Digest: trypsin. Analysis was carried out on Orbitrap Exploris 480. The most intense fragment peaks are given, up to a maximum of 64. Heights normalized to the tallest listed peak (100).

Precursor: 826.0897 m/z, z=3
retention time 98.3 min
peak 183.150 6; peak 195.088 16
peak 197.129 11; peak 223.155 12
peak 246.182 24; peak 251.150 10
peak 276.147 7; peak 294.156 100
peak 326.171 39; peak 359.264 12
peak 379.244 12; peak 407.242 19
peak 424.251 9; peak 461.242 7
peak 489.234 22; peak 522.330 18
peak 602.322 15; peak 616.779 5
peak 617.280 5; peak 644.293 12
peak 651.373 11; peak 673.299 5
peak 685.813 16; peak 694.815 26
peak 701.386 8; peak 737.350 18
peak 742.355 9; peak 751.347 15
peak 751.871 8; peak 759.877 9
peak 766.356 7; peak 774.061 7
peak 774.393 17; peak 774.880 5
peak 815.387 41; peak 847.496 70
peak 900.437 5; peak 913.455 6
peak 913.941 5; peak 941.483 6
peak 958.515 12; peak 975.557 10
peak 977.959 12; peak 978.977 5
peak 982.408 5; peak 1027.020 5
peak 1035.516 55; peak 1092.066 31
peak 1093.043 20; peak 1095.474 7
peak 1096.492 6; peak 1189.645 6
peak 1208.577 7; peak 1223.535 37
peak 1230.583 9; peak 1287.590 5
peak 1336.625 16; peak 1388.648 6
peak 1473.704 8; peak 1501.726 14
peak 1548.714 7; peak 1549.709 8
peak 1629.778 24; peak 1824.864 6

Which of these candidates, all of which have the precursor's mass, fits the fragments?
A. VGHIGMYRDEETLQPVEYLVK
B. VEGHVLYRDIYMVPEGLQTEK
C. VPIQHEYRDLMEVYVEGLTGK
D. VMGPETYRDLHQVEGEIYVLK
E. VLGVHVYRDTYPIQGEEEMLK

A, sequence VGHIGMYRDEETLQPVEYLVK. Series b and y, matched ions: 22 for A, 0 for B, 1 for C, 3 for D and 2 for E.

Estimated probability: 99%
Assigned peaks:
- internal GH, 195.088
- internal PV, 197.129
- internal HI-CO, 223.155
- y2, 246.182
- internal HI, 251.150
- b3-H2O, 276.147
- b3, 294.156
- internal PVE, 326.171
- y3, 359.264
- a4, 379.244
- b4, 407.242
- y7^2, 424.251
- internal PVEY, 489.234
- y4, 522.330
- internal PVEYL, 602.322
- b11^2, 644.293
- y5, 651.373
- b12-H2O^2, 685.813
- b12^2, 694.815
- internal PVEYLV, 701.386
- b13-H2O^2, 742.355
- b13^2, 751.347
- y19^3, 774.061
- y19^3+i, 774.393
- b14^2, 815.387
- y7, 847.496
- b16^2, 913.455
- y15^2, 941.483
- y8-NH3, 958.515
- y8, 975.557
- b17^2, 977.959
- y17-NH3^2, 1027.020
- y17^2, 1035.516
- y18^2, 1092.066
- b11, 1287.590
- b12, 1388.648
- b13, 1501.726
- b14, 1629.778